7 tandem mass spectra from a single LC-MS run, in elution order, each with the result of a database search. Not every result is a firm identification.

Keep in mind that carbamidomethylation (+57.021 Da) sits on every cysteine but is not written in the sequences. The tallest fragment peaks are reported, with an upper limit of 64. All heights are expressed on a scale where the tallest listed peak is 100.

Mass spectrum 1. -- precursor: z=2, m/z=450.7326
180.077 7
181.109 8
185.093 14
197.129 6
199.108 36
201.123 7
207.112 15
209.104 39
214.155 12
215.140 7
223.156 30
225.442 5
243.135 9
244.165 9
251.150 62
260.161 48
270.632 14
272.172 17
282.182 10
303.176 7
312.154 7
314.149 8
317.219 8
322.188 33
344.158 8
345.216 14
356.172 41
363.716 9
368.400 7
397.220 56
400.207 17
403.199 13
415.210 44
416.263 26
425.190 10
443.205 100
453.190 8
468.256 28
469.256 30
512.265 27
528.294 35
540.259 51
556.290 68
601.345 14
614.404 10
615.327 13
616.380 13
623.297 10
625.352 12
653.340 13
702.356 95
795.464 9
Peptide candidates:
1) TPSFAHLQ (confident, 99%)
Chemical formula: C41H61N11O12; Theoretical neutral mass: 899.4501 Da; Share of listed intensity explained: 50%; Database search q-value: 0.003; Stretches of unproven order: L7-Q8
Matched peaks:
180.077 7 = n/a
181.109 8 = n/a
185.093 14 = n/a
197.129 6 = n/a
199.108 36 = b2
201.123 7 = n/a
207.112 15 = n/a
209.104 39 = n/a
214.155 12 = n/a
215.140 7 = n/a
223.156 30 = n/a
225.442 5 = n/a
243.135 9 = y2-NH3
244.165 9 = n/a
251.150 62 = n/a
260.161 48 = y2
270.632 14 = n/a
272.172 17 = n/a
282.182 10 = n/a
303.176 7 = n/a
312.154 7 = b6-H2O^2
314.149 8 = n/a
317.219 8 = n/a
322.188 33 = int AHL
344.158 8 = n/a
345.216 14 = n/a
356.172 41 = int FAH
363.716 9 = n/a
368.400 7 = n/a
397.220 56 = y3
400.207 17 = y7^2
403.199 13 = int PSFA
415.210 44 = n/a
416.263 26 = n/a
425.190 10 = n/a
443.205 100 = int SFAH
453.190 8 = n/a
468.256 28 = y4
469.256 30 = int FAHL
512.265 27 = n/a
528.294 35 = n/a
540.259 51 = int PSFAH
556.290 68 = n/a
601.345 14 = n/a
614.404 10 = n/a
615.327 13 = y5
616.380 13 = n/a
623.297 10 = b6-H2O
625.352 12 = n/a
653.340 13 = int PSFAHL
702.356 95 = y6
795.464 9 = n/a

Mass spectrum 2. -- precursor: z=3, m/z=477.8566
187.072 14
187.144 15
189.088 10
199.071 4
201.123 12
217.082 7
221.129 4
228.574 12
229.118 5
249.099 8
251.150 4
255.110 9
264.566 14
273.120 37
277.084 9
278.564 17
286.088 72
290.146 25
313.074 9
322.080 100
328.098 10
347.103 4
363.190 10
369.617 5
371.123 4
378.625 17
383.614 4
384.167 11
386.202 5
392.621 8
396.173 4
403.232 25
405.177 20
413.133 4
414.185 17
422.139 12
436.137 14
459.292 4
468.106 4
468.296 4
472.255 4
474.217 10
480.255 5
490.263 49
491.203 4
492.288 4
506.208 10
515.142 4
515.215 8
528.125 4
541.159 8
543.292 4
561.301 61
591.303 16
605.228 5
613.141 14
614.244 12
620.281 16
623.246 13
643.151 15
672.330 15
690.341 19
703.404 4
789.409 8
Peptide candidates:
1) DASESDVEASLDR with a calcium ion in place of two protons (+37.947 Da); the site is not settled (probable, 90%)
Matched peaks:
187.072 14 = b2
187.144 15 = n/a
189.088 10 = n/a
199.071 4 = n/a
201.123 12 = n/a
217.082 7 = n/a
221.129 4 = n/a
228.574 12 = n/a
229.118 5 = n/a
249.099 8 = n/a
251.150 4 = n/a
255.110 9 = n/a
264.566 14 = n/a
273.120 37 = y2-NH3
277.084 9 = n/a
278.564 17 = n/a
286.088 72 = n/a
290.146 25 = y2
313.074 9 = n/a
322.080 100 = n/a
328.098 10 = n/a
347.103 4 = n/a
363.190 10 = n/a
369.617 5 = n/a
371.123 4 = n/a
378.625 17 = n/a
383.614 4 = n/a
384.167 11 = n/a
386.202 5 = y3-NH3
392.621 8 = n/a
396.173 4 = n/a
403.232 25 = y3
405.177 20 = n/a
413.133 4 = n/a
414.185 17 = n/a
422.139 12 = n/a
436.137 14 = n/a
459.292 4 = n/a
468.106 4 = n/a
468.296 4 = n/a
472.255 4 = y4-H2O
474.217 10 = n/a
480.255 5 = n/a
490.263 49 = y4
491.203 4 = n/a
492.288 4 = n/a
506.208 10 = n/a
515.142 4 = n/a
515.215 8 = n/a
528.125 4 = b5
541.159 8 = n/a
543.292 4 = y5-H2O
561.301 61 = y5
591.303 16 = n/a
605.228 5 = n/a
613.141 14 = n/a
614.244 12 = y11-H2O^2
620.281 16 = n/a
623.246 13 = y11^2
643.151 15 = b6
672.330 15 = y6-H2O
690.341 19 = y6
703.404 4 = n/a
789.409 8 = y7

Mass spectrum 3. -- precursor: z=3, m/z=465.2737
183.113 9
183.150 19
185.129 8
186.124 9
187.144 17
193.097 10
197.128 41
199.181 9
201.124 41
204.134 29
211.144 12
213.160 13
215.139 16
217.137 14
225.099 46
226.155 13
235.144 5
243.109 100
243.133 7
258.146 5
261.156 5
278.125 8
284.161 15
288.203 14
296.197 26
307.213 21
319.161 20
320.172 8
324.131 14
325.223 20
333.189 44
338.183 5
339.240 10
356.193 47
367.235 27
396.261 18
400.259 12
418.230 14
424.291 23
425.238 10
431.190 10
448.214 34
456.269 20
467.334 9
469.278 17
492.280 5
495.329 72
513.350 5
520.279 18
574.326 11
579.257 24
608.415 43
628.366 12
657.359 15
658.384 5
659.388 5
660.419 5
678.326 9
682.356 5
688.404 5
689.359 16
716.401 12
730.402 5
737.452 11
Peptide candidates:
1) KPVVALESTIISH (confident, 99%)
Chemical formula: C63H108N16O19; Theoretical neutral mass: 1392.7977 Da; Share of listed intensity explained: 58%; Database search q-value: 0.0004; Stretches of unproven order: K1-P2, S8-T9, S12-H13
Matched peaks:
183.113 9 = int IS-H2O
183.150 19 = n/a
185.129 8 = int AL
186.124 9 = n/a
187.144 17 = int TI-CO
193.097 10 = n/a
197.128 41 = int PV
199.181 9 = n/a
201.124 41 = int IS
204.134 29 = b4-NH3^2
211.144 12 = n/a
213.160 13 = n/a
215.139 16 = int TI
217.137 14 = n/a
225.099 46 = y2-H2O
226.155 13 = b2
235.144 5 = y4^2
243.109 100 = y2
243.133 7 = int LE
258.146 5 = n/a
261.156 5 = n/a
278.125 8 = n/a
284.161 15 = n/a
288.203 14 = n/a
296.197 26 = b6-NH3^2
307.213 21 = b3-H2O
319.161 20 = n/a
320.172 8 = n/a
324.131 14 = n/a
325.223 20 = b3
333.189 44 = n/a
338.183 5 = y3-H2O
339.240 10 = n/a
356.193 47 = y3
367.235 27 = int PVVA
396.261 18 = n/a
400.259 12 = n/a
418.230 14 = n/a
424.291 23 = b4
425.238 10 = n/a
431.190 10 = n/a
448.214 34 = n/a
456.269 20 = n/a
467.334 9 = a5
469.278 17 = y4
492.280 5 = n/a
495.329 72 = b5
513.350 5 = n/a
520.279 18 = n/a
574.326 11 = n/a
579.257 24 = n/a
608.415 43 = b6
628.366 12 = n/a
657.359 15 = y6
658.384 5 = n/a
659.388 5 = n/a
660.419 5 = n/a
678.326 9 = n/a
682.356 5 = n/a
688.404 5 = n/a
689.359 16 = n/a
716.401 12 = n/a
730.402 5 = n/a
737.452 11 = b7

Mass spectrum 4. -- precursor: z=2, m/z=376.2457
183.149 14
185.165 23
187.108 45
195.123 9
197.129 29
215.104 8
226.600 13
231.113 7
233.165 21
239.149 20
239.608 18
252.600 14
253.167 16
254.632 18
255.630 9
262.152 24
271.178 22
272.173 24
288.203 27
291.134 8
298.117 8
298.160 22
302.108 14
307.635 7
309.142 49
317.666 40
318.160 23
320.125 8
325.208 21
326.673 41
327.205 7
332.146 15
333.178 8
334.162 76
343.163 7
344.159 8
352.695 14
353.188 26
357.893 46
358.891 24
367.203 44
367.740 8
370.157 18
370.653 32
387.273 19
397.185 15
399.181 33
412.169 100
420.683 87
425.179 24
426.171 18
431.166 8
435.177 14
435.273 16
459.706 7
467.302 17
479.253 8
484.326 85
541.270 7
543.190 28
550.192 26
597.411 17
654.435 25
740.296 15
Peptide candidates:
1) PGLPVIR (probable, 90%)
Chemical formula: C35H62N10O8; Theoretical neutral mass: 750.4752 Da; Share of listed intensity explained: 14%; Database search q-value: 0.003; Stretches of unproven order: I6-R7
Matched peaks:
183.149 14 = n/a
185.165 23 = n/a
187.108 45 = n/a
195.123 9 = n/a
197.129 29 = n/a
215.104 8 = n/a
226.600 13 = n/a
231.113 7 = n/a
233.165 21 = n/a
239.149 20 = n/a
239.608 18 = n/a
252.600 14 = n/a
253.167 16 = n/a
254.632 18 = n/a
255.630 9 = n/a
262.152 24 = n/a
271.178 22 = y2-NH3
272.173 24 = n/a
288.203 27 = y2
291.134 8 = n/a
298.117 8 = n/a
298.160 22 = n/a
302.108 14 = n/a
307.635 7 = n/a
309.142 49 = n/a
317.666 40 = n/a
318.160 23 = n/a
320.125 8 = n/a
325.208 21 = n/a
326.673 41 = n/a
327.205 7 = n/a
332.146 15 = n/a
333.178 8 = n/a
334.162 76 = n/a
343.163 7 = n/a
344.159 8 = n/a
352.695 14 = n/a
353.188 26 = n/a
357.893 46 = n/a
358.891 24 = n/a
367.203 44 = n/a
367.740 8 = n/a
370.157 18 = n/a
370.653 32 = n/a
387.273 19 = y3
397.185 15 = n/a
399.181 33 = n/a
412.169 100 = n/a
420.683 87 = n/a
425.179 24 = n/a
426.171 18 = n/a
431.166 8 = n/a
435.177 14 = n/a
435.273 16 = n/a
459.706 7 = n/a
467.302 17 = y4-NH3
479.253 8 = n/a
484.326 85 = y4
541.270 7 = n/a
543.190 28 = n/a
550.192 26 = n/a
597.411 17 = y5
654.435 25 = y6
740.296 15 = n/a

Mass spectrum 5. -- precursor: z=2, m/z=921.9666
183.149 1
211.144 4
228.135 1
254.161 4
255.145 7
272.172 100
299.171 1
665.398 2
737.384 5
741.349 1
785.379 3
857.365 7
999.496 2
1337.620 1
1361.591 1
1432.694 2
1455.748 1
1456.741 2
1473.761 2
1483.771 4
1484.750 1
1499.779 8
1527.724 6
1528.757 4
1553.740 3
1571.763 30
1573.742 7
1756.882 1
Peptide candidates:
1) LPIYLDYSATTPVDPR and a sodium ion in place of a proton (+21.982 Da), position not fixed by the fragments (possible, 40%)
Matched peaks:
183.149 1 = a2
211.144 4 = b2
228.135 1 = n/a
254.161 4 = y2-H2O
255.145 7 = y2-NH3
272.172 100 = y2
299.171 1 = n/a
665.398 2 = n/a
737.384 5 = b6
741.349 1 = n/a
785.379 3 = n/a
857.365 7 = n/a
999.496 2 = n/a
1337.620 1 = n/a
1361.591 1 = n/a
1432.694 2 = n/a
1455.748 1 = n/a
1456.741 2 = b13
1473.761 2 = n/a
1483.771 4 = n/a
1484.750 1 = n/a
1499.779 8 = n/a
1527.724 6 = n/a
1528.757 4 = n/a
1553.740 3 = b14-H2O
1571.763 30 = b14
1573.742 7 = n/a
1756.882 1 = n/a

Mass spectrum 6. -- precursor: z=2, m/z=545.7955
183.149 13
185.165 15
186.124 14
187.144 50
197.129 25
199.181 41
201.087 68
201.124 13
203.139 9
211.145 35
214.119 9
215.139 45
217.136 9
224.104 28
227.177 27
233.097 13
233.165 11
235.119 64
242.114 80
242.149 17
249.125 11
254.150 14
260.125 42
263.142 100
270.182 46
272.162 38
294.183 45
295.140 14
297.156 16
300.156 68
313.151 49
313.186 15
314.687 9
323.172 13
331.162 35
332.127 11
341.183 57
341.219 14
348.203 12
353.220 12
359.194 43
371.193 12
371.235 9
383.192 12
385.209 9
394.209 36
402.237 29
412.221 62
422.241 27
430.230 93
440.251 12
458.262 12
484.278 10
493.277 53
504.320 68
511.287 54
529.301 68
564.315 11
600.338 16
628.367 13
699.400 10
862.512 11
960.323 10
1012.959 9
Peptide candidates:
1) VASTAVVAEML (confident, 99%)
Chemical formula: C47H83N11O16S; Theoretical neutral mass: 1089.5740 Da; Share of listed intensity explained: 46%; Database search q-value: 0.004; Stretches of unproven order: V1-T4, M10-L11
Matched peaks:
183.149 13 = n/a
185.165 15 = n/a
186.124 14 = n/a
187.144 50 = n/a
197.129 25 = n/a
199.181 41 = n/a
201.087 68 = n/a
201.124 13 = n/a
203.139 9 = n/a
211.145 35 = n/a
214.119 9 = n/a
215.139 45 = n/a
217.136 9 = n/a
224.104 28 = n/a
227.177 27 = n/a
233.097 13 = n/a
233.165 11 = n/a
235.119 64 = n/a
242.114 80 = int AST-H2O
242.149 17 = n/a
249.125 11 = n/a
254.150 14 = int TAV-H2O
260.125 42 = int AST
263.142 100 = y2
270.182 46 = int AVV
272.162 38 = int TAV
294.183 45 = n/a
295.140 14 = n/a
297.156 16 = n/a
300.156 68 = int VAE
313.151 49 = n/a
313.186 15 = n/a
314.687 9 = n/a
323.172 13 = n/a
331.162 35 = int ASTA
332.127 11 = int AEM
341.183 57 = b4-H2O
341.219 14 = int AVVA
348.203 12 = n/a
353.220 12 = n/a
359.194 43 = b4
371.193 12 = n/a
371.235 9 = n/a
383.192 12 = n/a
385.209 9 = n/a
394.209 36 = n/a
402.237 29 = a5
412.221 62 = b5-H2O
422.241 27 = n/a
430.230 93 = b5
440.251 12 = n/a
458.262 12 = n/a
484.278 10 = n/a
493.277 53 = n/a
504.320 68 = n/a
511.287 54 = b6-H2O
529.301 68 = b6
564.315 11 = n/a
600.338 16 = n/a
628.367 13 = b7
699.400 10 = b8
862.512 11 = n/a
960.323 10 = n/a
1012.959 9 = n/a

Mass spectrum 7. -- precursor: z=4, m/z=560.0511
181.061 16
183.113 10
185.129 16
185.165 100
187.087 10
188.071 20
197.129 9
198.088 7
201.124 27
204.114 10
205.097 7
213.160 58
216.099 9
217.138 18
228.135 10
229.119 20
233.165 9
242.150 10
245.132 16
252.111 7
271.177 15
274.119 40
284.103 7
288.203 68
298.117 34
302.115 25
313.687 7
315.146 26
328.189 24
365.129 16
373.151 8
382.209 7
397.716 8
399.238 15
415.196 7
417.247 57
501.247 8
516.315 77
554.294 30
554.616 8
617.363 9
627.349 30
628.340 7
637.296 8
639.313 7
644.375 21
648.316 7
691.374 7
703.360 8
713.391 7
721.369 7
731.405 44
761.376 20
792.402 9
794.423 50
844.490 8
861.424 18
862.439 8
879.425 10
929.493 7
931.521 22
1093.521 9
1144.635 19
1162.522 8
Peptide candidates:
1) VLDWAAEGLHNVSISQVELR via the M+1 peak (confident, 99%)
Chemical formula: C99H158N28O31; Theoretical neutral mass: 2235.1648 Da; Share of listed intensity explained: 61%; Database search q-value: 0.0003; Stretches of unproven order: V1-L2, W4-H10, N11-V12, L19-R20
Matched peaks:
181.061 16 = n/a
183.113 10 = int SI-H2O
185.129 16 = n/a
185.165 100 = a2
187.087 10 = n/a
188.071 20 = n/a
197.129 9 = n/a
198.088 7 = int SQ-H2O
201.124 27 = int SI
204.114 10 = n/a
205.097 7 = n/a
213.160 58 = b2
216.099 9 = int SQ
217.138 18 = n/a
228.135 10 = int QV
229.119 20 = int LD
233.165 9 = n/a
242.150 10 = n/a
245.132 16 = n/a
252.111 7 = int HN
271.177 15 = y2-NH3
274.119 40 = int DW-CO
284.103 7 = n/a
288.203 68 = y2
298.117 34 = n/a
302.115 25 = int DW
313.687 7 = y5-H2O^2
315.146 26 = n/a
328.189 24 = b3
365.129 16 = n/a
373.151 8 = int DWA
382.209 7 = n/a
397.716 8 = n/a
399.238 15 = y3-H2O
415.196 7 = int LDW
417.247 57 = y3
501.247 8 = n/a
516.315 77 = y4
554.294 30 = n/a
554.616 8 = n/a
617.363 9 = n/a
627.349 30 = y5-NH3
628.340 7 = n/a
637.296 8 = n/a
639.313 7 = n/a
644.375 21 = y5
648.316 7 = n/a
691.374 7 = n/a
703.360 8 = n/a
713.391 7 = y6-H2O
721.369 7 = n/a
731.405 44 = y6
761.376 20 = n/a
792.402 9 = n/a
794.423 50 = n/a
844.490 8 = y7
861.424 18 = n/a
862.439 8 = n/a
879.425 10 = n/a
929.493 7 = n/a
931.521 22 = y8
1093.521 9 = n/a
1144.635 19 = y10
1162.522 8 = n/a

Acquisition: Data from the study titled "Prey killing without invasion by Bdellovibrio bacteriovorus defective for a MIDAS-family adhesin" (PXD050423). Proteomics of empty E. coli prey bdelloplasts left after predation by a Bdellovibrio bacteriovorus mutant lacking the MIDAS adhesin gene bd0875. The aim was to show that predator proteins secreted during failed invasion remain in the dead prey. A single enriched sample was analysed. Sample details: organism: Escherichia coli prey with Bdellovibrio bacteriovorus predator; strain: B. bacteriovorus HD100 Δbd0875 on E. coli S17-1; material: empty bdelloplasts enriched by Percoll gradient; genotype: predator deletion of bd0875 (MIDAS adhesin). Peptides were produced with trypsin as the protease. Instrument and fragmentation method: Q Exactive, HCD.